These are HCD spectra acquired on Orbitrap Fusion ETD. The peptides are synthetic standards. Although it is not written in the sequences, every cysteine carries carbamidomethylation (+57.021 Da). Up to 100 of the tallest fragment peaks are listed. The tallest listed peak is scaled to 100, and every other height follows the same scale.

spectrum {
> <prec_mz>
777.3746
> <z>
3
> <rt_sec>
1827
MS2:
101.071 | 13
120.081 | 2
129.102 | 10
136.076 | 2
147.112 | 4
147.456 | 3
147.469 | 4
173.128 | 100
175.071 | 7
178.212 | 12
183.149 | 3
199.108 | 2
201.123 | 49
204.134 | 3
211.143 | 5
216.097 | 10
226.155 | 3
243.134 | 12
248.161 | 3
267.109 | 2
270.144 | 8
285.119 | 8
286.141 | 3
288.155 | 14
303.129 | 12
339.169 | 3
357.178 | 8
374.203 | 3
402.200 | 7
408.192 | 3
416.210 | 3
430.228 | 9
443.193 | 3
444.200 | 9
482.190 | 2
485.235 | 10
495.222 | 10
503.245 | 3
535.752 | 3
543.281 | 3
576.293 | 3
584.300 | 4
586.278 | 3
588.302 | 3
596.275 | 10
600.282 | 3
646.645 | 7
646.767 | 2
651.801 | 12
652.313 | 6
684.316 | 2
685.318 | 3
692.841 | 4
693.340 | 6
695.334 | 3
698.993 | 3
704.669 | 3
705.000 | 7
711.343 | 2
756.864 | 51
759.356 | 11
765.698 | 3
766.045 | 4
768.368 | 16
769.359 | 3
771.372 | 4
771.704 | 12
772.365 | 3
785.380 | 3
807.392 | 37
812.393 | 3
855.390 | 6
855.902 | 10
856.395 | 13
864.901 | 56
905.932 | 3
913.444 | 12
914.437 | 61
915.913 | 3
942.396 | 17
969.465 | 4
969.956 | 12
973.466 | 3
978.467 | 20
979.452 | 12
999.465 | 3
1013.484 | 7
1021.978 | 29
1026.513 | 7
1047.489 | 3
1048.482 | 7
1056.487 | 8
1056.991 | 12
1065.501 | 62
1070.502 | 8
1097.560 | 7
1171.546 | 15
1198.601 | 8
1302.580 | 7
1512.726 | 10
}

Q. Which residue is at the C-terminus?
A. Residue: lysine (K).

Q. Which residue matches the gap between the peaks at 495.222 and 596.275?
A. Here the gap is 101.053, a match for threonine (T) with its residue mass of 101.048.

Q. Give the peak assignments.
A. 101.071 imm Q | 129.102 y1-H2O | 147.112 y1 | 173.128 a2 | 175.071 int(SS) | 183.149 int(PI-CO) | 199.108 int(TP) | 201.123 b2 | 211.143 int(PI) | 216.097 int(SQ) | 248.161 y2 | 270.144 b3-H2O | 285.119 int(SSQ-H2O) | 288.155 b3 | 303.129 int(SSQ) | 339.169 y6-H2O(2+) | 357.178 b4-H2O | 402.200 int(SSQV) | 408.192 y3 | 416.210 int(LSSQ) | 485.235 b5-H2O | 495.222 y4 | 503.245 b5 | 535.752 y9(2+) | 584.300 b6-H2O | 586.278 y10(2+) | 596.275 y5 | 651.801 y11(2+) | 652.313 y11(2+) M+1 | 695.334 y6 | 756.864 y13(2+) | 771.372 prec-H2O(3+) | 771.704 prec-NH3(3+) | 807.392 y14(2+) | 855.902 y15-H2O(2+) | 856.395 y15-NH3(2+) | 864.901 y15(2+) | 905.932 y16-NH3(2+) | 914.437 y16(2+) | 942.396 y8 | 969.465 y17-H2O(2+) | 969.956 y17-NH3(2+) | 978.467 y17(2+) | 1013.484 y18-NH3(2+) | 1021.978 y18(2+) | 1056.487 y19-H2O(2+) | 1056.991 y19-NH3(2+) | 1065.501 y19(2+) | 1070.502 y9 | 1171.546 y10 | 1302.580 y11 | 1512.726 y13

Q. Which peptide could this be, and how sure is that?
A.
1. SLSSQVDTPIMTKSCVTSCTK, probability 99%

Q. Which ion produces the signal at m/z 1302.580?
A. m/z 1302.580 represents y11, namely the last 11 residues (MTKSCVTSCTK), charge 1+.

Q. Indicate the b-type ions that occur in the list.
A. b2, b3 and b5.